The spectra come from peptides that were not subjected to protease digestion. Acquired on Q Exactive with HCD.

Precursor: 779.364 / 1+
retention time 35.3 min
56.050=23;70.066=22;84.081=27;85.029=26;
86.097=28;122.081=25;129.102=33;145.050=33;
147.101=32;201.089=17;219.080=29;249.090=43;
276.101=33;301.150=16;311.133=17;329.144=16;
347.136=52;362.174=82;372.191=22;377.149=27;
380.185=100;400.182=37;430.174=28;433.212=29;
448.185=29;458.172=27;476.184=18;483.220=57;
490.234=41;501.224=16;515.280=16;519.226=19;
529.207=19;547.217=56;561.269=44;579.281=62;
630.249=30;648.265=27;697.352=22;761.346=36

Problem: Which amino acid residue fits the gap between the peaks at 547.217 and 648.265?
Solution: With a residue mass of 101.048, threonine (T) matches the gap of 101.048.

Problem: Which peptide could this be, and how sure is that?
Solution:
1. AEAGAM(ox)TL [0.99]

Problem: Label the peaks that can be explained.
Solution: 86.10 immonium L/I; 201.09 b2; 219.08 int(AM(ox)); 249.09 int(M(ox)T); 276.10 int(GAM(ox)); 301.15 a4; 311.13 b4-H2O; 329.14 b4; 347.14 int(AGAM(ox)); 362.17 y3-H2O; 377.15 int(GAM(ox)T); 380.19 y3; 400.18 b5; 433.21 y4-H2O; 483.22 b6-CH4SO; 490.23 y5-H2O; 515.28 y6-CH4SO; 519.23 a6; 529.21 b6-H2O; 547.22 b6; 561.27 y6-H2O; 579.28 y6; 630.25 b7-H2O; 648.27 b7; 761.35 p-H2O

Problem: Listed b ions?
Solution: b2, b4, b5, b6 and b7.

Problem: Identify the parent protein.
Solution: Solute carrier family 25 member 32 (SLC25A32, Q9H2D1), residues 128 to 135.

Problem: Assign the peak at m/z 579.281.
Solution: What appears at m/z 579.281 is y6, namely the last 6 residues (AGAMTL), charge 1+.

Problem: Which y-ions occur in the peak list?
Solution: y3 and y6.